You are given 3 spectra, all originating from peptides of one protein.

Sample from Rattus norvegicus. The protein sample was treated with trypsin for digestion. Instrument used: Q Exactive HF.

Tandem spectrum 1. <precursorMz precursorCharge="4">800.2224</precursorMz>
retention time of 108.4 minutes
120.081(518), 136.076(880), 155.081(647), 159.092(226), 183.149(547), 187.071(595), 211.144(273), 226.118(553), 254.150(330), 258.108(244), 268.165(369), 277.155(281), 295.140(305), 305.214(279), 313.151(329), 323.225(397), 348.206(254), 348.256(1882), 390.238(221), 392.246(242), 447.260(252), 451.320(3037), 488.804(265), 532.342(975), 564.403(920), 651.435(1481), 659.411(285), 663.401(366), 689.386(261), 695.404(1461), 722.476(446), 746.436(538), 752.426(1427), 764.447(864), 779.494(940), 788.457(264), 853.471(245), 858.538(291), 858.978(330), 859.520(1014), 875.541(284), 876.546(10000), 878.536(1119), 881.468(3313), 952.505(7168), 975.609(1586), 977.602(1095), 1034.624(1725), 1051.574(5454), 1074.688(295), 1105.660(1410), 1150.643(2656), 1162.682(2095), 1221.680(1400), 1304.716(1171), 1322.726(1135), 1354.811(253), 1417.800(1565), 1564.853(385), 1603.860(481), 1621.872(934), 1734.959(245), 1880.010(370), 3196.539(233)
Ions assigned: 451.320 is y1 +K[+304.2071] | 564.403 is y2 +I | 651.435 is y3 +S | 722.476 is y4 +A | 779.494 is y5 +G | 876.546 is y6 +P | 975.609 is y7 +V | 1074.688 is y8 +V | 532.342 is b2 +[+304.2071]-NL | 695.404 is b3 +Y | 752.426 is b4 +G | 881.468 is b5 +E | 952.505 is b6 +A | 1051.574 is b7 +V | 1150.643 is b8 +V | 1221.680 is b9 +A | 1322.726 is b10 +T | 1564.853 is b12 +LE | 1621.872 is b13 +G | 1734.959 is b14 +L | 858.538 is y6-H2O | 859.520 is y6-NH3 | 1304.716 is b10-H2O | 1417.800 is b11-H2O | 1603.860 is b13-H2O | 1880.010 is b15-H2O | 853.471 is a5 | 155.081 is int(PG) | 187.071 is int(GE) | 226.118 is int(PGA) | 254.150 is int(VPG) | 258.108 is int(GEA) | 277.155 is int(LY) | 313.151 is int(PGAS) | 390.238 is int(LYL) | 447.260 is int(GLYL) | 136.076 is imm Y | 305.214 is intact tag
Assignment: [+304.2071]-NLYGEAVVATLEGLYLLVVPGASIK[+304.2071]
Probability: 99%
Could also be: none

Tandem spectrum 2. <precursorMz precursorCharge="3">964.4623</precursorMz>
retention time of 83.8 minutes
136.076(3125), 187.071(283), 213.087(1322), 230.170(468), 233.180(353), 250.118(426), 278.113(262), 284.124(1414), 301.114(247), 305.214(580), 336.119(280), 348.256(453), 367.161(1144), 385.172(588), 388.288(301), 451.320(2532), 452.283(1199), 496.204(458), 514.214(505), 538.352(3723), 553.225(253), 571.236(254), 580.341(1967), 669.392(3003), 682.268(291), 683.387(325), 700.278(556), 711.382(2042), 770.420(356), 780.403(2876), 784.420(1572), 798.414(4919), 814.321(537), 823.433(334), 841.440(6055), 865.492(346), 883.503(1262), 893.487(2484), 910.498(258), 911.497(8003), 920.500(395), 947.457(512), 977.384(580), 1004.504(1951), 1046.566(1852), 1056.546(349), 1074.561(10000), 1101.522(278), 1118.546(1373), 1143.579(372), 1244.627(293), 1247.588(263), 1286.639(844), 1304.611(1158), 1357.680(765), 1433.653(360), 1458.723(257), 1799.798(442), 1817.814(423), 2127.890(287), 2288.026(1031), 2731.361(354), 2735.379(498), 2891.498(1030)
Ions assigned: 451.320 is y1 +K[+304.2071] | 538.352 is y2 +S | 669.392 is y3 +M | 784.420 is y4 +D | 841.440 is y5 +G | 1004.504 is y6 +Y | 1118.546 is y7 +N | 1247.588 is y8 +E | 1304.611 is y9 +G | 1433.653 is y10 +E | 1817.814 is y14 | 452.283 is b1 +[+304.2071]-F | 580.341 is b2 +Q | 711.382 is b3 +M | 798.414 is b4 +S | 911.497 is b5 +L | 1074.561 is b6 +Y | 1286.639 is b8 +PD | 1357.680 is b9 +A | 1458.723 is b10 +T | 823.433 is y5-H2O | 1101.522 is y7-NH3 | 1799.798 is y14-H2O | 780.403 is b4-H2O | 893.487 is b5-H2O | 1056.546 is b6-H2O | 683.387 is a3 | 770.420 is a4 | 883.503 is a5 | 1046.566 is a6 | 187.071 is int(DA) | 213.087 is int(PD) | 250.118 is int(NY-CO) | 278.113 is int(NY) | 284.124 is int(PDA) | 301.114 is int(GEN) | 336.119 is int(YGD) | 385.172 is int(PDAT) | 514.214 is int(PDATE) | 571.236 is int(PDATEG) | 136.076 is imm Y | 305.214 is intact tag
Assignment: [+304.2071]-FQMSLYPDATEGENYGDMSK[+304.2071]
Probability: 99%
Could also be: none

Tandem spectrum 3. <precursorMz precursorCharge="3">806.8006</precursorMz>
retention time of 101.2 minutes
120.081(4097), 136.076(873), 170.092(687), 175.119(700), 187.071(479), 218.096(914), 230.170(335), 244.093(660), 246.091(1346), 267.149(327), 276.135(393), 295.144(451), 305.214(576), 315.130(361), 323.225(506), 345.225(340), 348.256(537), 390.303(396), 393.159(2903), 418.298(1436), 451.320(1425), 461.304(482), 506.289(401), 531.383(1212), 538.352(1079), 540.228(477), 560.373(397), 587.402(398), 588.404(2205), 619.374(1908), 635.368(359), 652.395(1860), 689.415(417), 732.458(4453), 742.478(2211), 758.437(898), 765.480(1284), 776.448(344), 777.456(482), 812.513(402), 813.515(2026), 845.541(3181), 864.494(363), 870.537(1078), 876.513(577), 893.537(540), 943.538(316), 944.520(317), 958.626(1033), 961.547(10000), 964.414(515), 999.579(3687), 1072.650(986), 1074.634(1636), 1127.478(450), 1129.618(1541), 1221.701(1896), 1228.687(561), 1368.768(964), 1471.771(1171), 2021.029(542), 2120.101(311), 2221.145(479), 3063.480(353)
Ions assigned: 451.320 is y1 +K[+304.2071] | 538.352 is y2 +S | 652.395 is y3 +N | 765.480 is y4 +L | 893.537 is y5 +Q | 506.289 is b2 +[+304.2071]-SN | 619.374 is b3 +L | 732.458 is b4 +L | 845.541 is b5 +I | 958.626 is b6 +L | 635.368 is y3-NH3 | 876.513 is y5-NH3 | 120.081 is imm F | 305.214 is intact tag
Assignment: [+304.2071]-SNLLILDFGTFQLNSK[+304.2071]
Probability: 99%
Could also be: none

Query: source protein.
Vacuolar protein sorting 13 homolog C (Vps13c, A0A8I5ZMR7).